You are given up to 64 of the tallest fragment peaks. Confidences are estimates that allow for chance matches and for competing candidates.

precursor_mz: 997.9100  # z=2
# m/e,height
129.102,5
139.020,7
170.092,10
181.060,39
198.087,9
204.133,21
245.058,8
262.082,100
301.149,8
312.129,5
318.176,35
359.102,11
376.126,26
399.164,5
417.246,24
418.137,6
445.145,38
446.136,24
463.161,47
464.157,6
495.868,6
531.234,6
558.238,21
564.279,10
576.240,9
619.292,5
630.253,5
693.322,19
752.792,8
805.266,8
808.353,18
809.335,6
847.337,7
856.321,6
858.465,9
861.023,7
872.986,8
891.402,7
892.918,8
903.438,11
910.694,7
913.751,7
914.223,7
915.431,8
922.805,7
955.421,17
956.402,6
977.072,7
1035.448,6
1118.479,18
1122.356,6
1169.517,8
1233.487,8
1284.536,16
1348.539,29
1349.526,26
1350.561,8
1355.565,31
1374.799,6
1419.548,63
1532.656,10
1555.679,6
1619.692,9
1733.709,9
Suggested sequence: NM(ox)NSIADDYFDEM(ox)VNGK 0.99
Molecular formula: C82H123N21O33S2
Monoisotopic mass: 1993.8034 Da
Share of listed intensity explained: 70%
Cleavages seen: 14 of 16
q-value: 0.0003
Source protein: Alkaline phosphatase 3 (phoB, P19405)
Species: Bacillus subtilis
Measured neutral mass: 1993.805 Da
Assignments: 129.102 -> y1-H2O | 198.087 -> b2-CH4SO | 204.133 -> y2 | 245.058 -> b2-NH3 | 262.082 -> b2 | 301.149 -> y3-NH3 | 312.129 -> b3-CH4SO | 318.176 -> y3 | 359.102 -> b3-NH3 | 376.126 -> b3 | 399.164 -> b4-CH4SO | 417.246 -> y4 | 445.145 -> b4-H2O | 446.136 -> b4-NH3 | 463.161 -> b4 | 558.238 -> b5-H2O | 564.279 -> y5 | 576.240 -> b5 | 630.253 -> b6-NH3 | 693.322 -> y6 | 808.353 -> y7 | 955.421 -> y8 | 1118.479 -> y9 | 1233.487 -> y10 | 1284.536 -> y11-CH4SO | 1348.539 -> y11 | 1355.565 -> y12-CH4SO | 1419.548 -> y12 | 1532.656 -> y13 | 1555.679 -> y14-CH4SO | 1619.692 -> y14 | 1733.709 -> y15

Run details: Species: Bacillus subtilis. The sample: strain: NCIB3610. Protease for the digest: trypsin. Mass spectrometer: Q Exactive.